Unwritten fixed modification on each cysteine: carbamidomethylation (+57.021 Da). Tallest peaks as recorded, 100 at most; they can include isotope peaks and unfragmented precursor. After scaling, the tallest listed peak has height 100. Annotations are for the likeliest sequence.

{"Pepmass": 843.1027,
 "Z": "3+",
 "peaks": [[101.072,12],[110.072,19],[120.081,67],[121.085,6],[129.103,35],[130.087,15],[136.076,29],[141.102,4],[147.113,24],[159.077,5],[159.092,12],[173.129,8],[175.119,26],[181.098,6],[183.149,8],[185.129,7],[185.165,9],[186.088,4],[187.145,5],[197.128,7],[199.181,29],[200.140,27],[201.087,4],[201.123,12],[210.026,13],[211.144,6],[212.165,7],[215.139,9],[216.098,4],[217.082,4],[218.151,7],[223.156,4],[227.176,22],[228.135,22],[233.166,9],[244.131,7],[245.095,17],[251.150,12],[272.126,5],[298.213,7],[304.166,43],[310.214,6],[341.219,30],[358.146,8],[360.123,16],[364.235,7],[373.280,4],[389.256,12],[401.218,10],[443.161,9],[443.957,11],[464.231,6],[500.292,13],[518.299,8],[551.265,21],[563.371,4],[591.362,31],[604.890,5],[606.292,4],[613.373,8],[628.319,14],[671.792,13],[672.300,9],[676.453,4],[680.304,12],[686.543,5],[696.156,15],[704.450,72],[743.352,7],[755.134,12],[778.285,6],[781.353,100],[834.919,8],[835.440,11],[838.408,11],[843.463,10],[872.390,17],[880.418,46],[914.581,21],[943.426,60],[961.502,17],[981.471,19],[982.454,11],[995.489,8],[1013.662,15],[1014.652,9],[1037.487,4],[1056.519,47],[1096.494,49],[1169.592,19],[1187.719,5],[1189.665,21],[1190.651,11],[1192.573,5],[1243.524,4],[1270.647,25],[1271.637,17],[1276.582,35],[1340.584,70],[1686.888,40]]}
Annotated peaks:
175.119 → y1
464.231 → y4
551.265 → y5
680.304 → y6
781.353 → y7
880.418 → y8
981.471 → y9
1096.494 → y10
1243.524 → y11
1340.584 → y12
228.135 → b2
341.219 → b3
591.362 → b5
704.450 → b6
914.581 → b8
1013.662 → b9
1187.719 → b11
1276.582 → y12-CH4SO
200.140 → a2
563.371 → a5
676.453 → a6
272.126 → internal SSP
310.214 → internal PLV
360.123 → internal PM[+15.9949]D
364.235 → internal LLH
110.072 → Imm-H
Peptide: NILLHLPLVSSPM[+15.9949]DTVTESSMAR [confident, 99%]
Calculated monoisotopic mass: 2526.2822 Da
Bonds covered: 16 of 22
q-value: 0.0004
Protein match: Inosine-5'-monophosphate dehydrogenase (P50098)
Residues: 54-76
Taxon: Trypanosoma brucei
Order taken from the database: N1-I2, L4-H5, P7-L8, S20-A22

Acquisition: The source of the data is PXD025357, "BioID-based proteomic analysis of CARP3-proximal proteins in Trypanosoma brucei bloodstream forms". The sample was prepared from Trypanosoma brucei. Conditions of this sample: material: cells; time: bloodstream form. Digestion enzyme: trypsin. Instrument used: Q Exactive. Charge deconvolution was applied to those fragments whose charge was readable.